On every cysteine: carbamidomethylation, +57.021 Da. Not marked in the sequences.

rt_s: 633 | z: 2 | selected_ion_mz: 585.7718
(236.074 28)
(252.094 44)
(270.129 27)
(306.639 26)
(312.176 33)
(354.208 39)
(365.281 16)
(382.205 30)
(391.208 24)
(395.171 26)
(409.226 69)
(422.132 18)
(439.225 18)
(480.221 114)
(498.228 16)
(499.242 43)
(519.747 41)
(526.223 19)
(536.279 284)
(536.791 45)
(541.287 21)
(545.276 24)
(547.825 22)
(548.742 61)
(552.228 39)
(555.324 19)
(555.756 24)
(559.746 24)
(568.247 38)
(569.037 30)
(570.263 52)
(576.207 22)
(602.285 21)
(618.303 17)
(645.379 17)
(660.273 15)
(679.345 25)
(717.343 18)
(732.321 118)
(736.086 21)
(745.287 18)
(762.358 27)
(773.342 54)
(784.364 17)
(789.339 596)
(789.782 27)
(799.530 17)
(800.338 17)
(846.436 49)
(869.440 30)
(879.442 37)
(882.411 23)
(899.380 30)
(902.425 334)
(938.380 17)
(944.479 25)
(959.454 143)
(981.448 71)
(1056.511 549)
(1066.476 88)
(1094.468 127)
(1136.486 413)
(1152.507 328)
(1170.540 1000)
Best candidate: NPGLGYCPHR
Confidence in the match: secure, 99%
Runners-up: none
Elemental formula: C50H75N17O14S
Calculated mass: 1169.5400 Da
Cleavages seen: 8 of 9
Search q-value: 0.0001
Protein match: tyrosinase (PDIGIT_LOCUS11558, A0A9W4ULZ7)
Ion assignments:
y2: 312.18
y3: 409.23
y5: 732.32
y6: 789.34
y6^2+: 395.17
y7: 902.43
y8: 959.45
y8^2+: 480.22
y9: 1056.51
b4: 382.21
b5: 439.23
b6: 602.29
y4-NH3: 552.23
b3-NH3: 252.09
b7-NH3: 745.29
a4: 354.21
parent: 1170.54

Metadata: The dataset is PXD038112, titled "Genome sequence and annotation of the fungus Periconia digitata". Taxon: Periconia digitata. Conditions of this sample: strain: Y3 (CNCM I-4278); material: mycelium. The enzyme used for digestion was trypsin. Data were collected on timsTOF Pro.